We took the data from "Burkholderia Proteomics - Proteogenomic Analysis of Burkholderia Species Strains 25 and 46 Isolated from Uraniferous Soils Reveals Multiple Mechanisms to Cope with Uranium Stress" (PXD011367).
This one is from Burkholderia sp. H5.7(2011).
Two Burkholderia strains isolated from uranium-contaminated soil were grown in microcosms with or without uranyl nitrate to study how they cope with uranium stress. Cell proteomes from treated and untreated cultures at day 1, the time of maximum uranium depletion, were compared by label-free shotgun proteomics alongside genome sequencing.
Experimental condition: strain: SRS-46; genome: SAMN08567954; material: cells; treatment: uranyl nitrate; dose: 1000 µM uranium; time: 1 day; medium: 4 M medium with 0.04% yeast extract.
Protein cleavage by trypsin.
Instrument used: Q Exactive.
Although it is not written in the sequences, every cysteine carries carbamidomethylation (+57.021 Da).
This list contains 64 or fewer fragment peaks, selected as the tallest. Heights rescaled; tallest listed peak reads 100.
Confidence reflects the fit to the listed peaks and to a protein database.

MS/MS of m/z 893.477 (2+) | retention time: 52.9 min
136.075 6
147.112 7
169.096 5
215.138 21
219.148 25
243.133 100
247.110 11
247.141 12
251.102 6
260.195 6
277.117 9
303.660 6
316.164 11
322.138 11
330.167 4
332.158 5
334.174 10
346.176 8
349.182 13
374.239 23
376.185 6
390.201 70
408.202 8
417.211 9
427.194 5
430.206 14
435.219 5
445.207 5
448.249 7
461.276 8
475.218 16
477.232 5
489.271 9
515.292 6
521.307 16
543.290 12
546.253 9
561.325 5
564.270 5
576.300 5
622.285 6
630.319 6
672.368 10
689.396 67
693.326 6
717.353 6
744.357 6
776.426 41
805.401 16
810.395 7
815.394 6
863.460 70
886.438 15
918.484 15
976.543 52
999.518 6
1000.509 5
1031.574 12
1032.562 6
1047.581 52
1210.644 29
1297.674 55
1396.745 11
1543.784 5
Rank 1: LEFVSYALSSPAFNIK, 0.99
Modifications: none | Calculated mass: 1784.9349 Da | Bond coverage: 13 of 15 | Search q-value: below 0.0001 | Measured neutral mass: 1784.939 Da | Residues the ladder does not order: L1-E2, P11-A12
Matched peaks: 147.11 y1; 260.20 y2; 374.24 y3; 521.31 y4; 689.40 y6; 776.43 y7; 863.46 y8; 976.54 y9; 1047.58 y10; 1210.64 y11; 1297.67 y12; 1396.75 y13; 243.13 b2; 390.20 b3; 489.27 b4; 576.30 b5; 810.40 b7; 672.37 y6-NH3; 515.29 y10-H2O++; 215.14 a2; 461.28 a4; 169.10 internal-PA; 219.15 internal-FV-CO; 247.14 internal-FV; 251.10 internal-SY; 277.12 internal-EF; 316.16 internal-PAF; 322.14 internal-SYA; 334.17 internal-FVS; 376.19 internal-EFV; 430.21 internal-PAFN; 435.22 internal-SYAL; 543.29 internal-PAFNI; 136.08 Imm-Y